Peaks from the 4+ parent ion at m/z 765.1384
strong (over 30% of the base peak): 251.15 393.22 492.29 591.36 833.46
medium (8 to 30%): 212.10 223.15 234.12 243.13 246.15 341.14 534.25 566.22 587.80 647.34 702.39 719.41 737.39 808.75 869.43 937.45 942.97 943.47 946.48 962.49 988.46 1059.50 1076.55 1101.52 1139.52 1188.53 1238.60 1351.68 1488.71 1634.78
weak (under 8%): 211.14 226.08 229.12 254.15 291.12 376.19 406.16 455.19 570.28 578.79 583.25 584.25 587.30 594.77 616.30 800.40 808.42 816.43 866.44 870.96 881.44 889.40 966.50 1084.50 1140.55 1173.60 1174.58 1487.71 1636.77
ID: LHPIFEEASDVIKEEFPNENQVVFAR
Confidence: 99%
PTMs: none; Formula: C139H209N35O43; Precursor mass error: +0.0 ppm; Bonds covered: 16 of 25; Source protein: Endoplasmic reticulum resident protein 44 (ERP44, Q9BS26); Residues the ladder does not order: L1-H2, P3-E6, A8-D10, K13-E15, A25-R26
Ions assigned: internal PI 211.14; internal PN 212.10; a2 223.15; y2 246.15; b2 251.15; internal PNE 341.14; y3-NH3 376.19; y3 393.22; internal FEE 406.16; internal PNEN 455.19; y4 492.29; internal KEEF 534.25; b10²⁺ 570.28; y10-NH3²⁺ 578.79; y10²⁺ 587.30; y5 591.36; internal PIFEE 616.30; y6-NH3 702.39; y6 719.41; b6 737.39; y7-NH3 816.43; y7 833.46; b7 866.44; b15²⁺ 869.43; b16²⁺ 942.97; b16²⁺ 13C 943.47; y8 962.49; y9 1076.55; b10 1139.52; y10 1173.60; b11 1238.60; b12 1351.68

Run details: Organism(s): Homo sapiens. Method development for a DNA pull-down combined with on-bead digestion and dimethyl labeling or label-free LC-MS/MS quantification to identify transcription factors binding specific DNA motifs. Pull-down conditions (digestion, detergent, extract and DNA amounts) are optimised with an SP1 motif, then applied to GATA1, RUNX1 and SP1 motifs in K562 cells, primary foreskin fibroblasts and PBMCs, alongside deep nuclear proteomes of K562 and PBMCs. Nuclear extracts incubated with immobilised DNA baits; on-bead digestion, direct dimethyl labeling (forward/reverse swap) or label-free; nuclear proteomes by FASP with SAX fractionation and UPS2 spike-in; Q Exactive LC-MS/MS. Sample conditions: strain: K562; treatment: none (nuclear proteome); extract: nuclear extract, FASP digest; method: label-free, UPS2 spike-in. Peptide fragmentation: HCD.